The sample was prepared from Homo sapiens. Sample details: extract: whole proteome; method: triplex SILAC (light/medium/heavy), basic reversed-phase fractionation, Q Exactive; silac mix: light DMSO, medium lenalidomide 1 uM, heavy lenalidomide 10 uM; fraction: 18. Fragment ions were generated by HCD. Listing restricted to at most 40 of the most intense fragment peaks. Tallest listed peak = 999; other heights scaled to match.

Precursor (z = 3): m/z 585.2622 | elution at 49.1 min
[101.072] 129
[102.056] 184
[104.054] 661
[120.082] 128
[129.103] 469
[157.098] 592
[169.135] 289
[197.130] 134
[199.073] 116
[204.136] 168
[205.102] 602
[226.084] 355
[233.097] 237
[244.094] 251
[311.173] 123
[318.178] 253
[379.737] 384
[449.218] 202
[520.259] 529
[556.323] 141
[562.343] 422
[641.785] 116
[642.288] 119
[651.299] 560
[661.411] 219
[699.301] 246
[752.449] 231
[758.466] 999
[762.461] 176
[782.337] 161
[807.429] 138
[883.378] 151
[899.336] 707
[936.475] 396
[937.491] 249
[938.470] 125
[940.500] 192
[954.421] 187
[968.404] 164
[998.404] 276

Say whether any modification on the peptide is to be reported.
No modifications to list.

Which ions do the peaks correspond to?
a1 at 102.06; imm. M at 104.05; y1-18 at 129.10; y2 at 204.14; b2-18 at 226.08; b2 at 244.09; y3 at 318.18; y4 at 449.22; y5 at 520.26; y12^2+ at 641.79; y12^2+ M+1 at 642.29; y6 at 651.30; y13^2+ at 699.30; y7 at 782.34; b8-18 at 883.38; b9-18 at 954.42; y9 at 968.40

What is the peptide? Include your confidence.
ENIDDAKDAMMAMNGK
Estimated confidence: very high, 99%
Other possibilities: nothing close

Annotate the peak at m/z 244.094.
The peak at m/z 244.094 is b2: the first 2 residues (EN), charge 1+.

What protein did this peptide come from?
Cold-inducible RNA-binding protein (CIRBP, Q14011), residues 55 to 70.

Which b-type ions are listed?
b2.

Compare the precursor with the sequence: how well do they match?
A theoretical m/z of 585.2566 puts the error at +9.5 ppm.